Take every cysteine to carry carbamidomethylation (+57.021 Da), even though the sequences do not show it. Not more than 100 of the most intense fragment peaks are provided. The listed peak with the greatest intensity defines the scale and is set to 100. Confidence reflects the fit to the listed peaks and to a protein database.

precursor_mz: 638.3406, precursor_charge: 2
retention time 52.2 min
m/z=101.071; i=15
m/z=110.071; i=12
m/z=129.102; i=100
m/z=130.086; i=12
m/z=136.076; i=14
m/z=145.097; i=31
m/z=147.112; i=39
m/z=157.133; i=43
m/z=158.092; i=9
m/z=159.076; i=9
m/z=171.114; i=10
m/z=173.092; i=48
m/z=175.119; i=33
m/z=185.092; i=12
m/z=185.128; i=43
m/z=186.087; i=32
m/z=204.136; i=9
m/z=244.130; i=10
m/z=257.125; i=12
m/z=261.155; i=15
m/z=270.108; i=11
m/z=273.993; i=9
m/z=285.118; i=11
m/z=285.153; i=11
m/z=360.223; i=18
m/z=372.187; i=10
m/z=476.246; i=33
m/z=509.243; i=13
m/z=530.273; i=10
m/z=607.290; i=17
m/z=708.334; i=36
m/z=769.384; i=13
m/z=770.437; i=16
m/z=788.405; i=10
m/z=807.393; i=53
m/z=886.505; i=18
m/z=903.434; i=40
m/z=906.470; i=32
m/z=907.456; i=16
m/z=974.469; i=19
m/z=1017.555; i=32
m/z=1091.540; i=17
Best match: LAGQVVTMSQNK (confidence 99%)
Calculated mass: 1274.6653 Da
Share of listed intensity explained: 47%
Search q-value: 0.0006
Residues the ladder does not order: L1-A2, G3-Q4, S9-Q10
Labelled peaks: y1 at 147.112, y2 at 261.155, y4 at 476.246, y5 at 607.290, y6 at 708.334, y8 at 906.470, y10 at 1091.540, b2 at 185.128, y1-H2O at 129.102, y1-NH3 at 130.086, y2-NH3 at 244.130, y3-NH3 at 372.187, a2 at 157.133, int. AGQ at 257.125, int. GQV at 285.153, immonium Q at 101.071

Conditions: Cleavage enzyme: trypsin. Measurements were performed with Q Exactive as the instrument.